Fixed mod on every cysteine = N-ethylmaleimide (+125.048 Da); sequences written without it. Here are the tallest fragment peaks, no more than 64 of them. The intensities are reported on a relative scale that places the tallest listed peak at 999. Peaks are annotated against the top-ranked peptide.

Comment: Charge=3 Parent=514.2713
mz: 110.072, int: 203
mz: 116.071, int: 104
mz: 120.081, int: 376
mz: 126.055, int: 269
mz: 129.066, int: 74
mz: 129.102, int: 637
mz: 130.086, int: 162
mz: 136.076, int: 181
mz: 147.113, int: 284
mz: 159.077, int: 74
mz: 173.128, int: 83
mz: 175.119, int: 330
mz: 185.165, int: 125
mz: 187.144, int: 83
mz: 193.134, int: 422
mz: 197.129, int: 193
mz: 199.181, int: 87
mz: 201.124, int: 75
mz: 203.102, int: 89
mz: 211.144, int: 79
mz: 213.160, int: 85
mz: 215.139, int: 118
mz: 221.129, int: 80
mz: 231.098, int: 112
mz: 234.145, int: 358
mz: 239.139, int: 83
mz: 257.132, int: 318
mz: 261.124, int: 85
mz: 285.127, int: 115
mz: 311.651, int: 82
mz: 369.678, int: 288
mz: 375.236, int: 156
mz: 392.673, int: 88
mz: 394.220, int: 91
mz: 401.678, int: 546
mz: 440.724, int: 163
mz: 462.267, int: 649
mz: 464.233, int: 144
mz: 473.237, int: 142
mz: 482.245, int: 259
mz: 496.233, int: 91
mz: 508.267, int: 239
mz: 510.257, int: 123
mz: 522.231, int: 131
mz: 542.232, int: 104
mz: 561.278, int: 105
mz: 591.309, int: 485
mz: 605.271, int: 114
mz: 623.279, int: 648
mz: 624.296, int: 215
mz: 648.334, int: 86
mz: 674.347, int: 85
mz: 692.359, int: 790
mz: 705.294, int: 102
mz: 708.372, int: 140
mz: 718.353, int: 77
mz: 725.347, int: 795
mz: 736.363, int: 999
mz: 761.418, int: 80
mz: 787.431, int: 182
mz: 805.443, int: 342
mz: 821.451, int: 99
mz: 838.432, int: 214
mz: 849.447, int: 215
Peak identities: y(1) +R 175.119, y(3) +SI 375.236, y(4) +S 462.267, y(5) +E 591.309, y(6) +T 692.359, y(7) +L 805.443, b(4) 522.231, b(5) +T 623.279, b(6) +I 736.363, b(7) +L 849.447, y(6)-H2O 674.347, y(7)-H2O 787.431, y(7)-H2O^2 394.220, b(5)-H2O 605.271, b(6)-H2O 718.353, a(6) 708.372, a(7) 821.451, p-H2O^3 508.267, imm(Y) 136.076
Top candidate: YRSDTILTESSIR, 0.99
Molecular formula: C65H109N19O24
Error: +1.8 ppm
Share of listed intensity explained: 41%
Backbone bonds with an ion: 8 of 12
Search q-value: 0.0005
Taxon: Drosophila melanogaster
Order not shown by the fragments: Y1-D4, S11-I12

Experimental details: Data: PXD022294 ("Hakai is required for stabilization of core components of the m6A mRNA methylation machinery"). organism=Drosophila melanogaster. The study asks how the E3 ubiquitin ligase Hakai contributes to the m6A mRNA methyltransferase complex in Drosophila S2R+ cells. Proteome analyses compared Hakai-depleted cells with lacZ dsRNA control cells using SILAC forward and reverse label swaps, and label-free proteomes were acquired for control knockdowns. Experimental condition: strain: S2R+; material: cells; genotype: control knockdown (lacZ dsRNA). Proteolysis was carried out with trypsin. Spectra were acquired by HCD fragmentation; the instrument was Q Exactive Plus.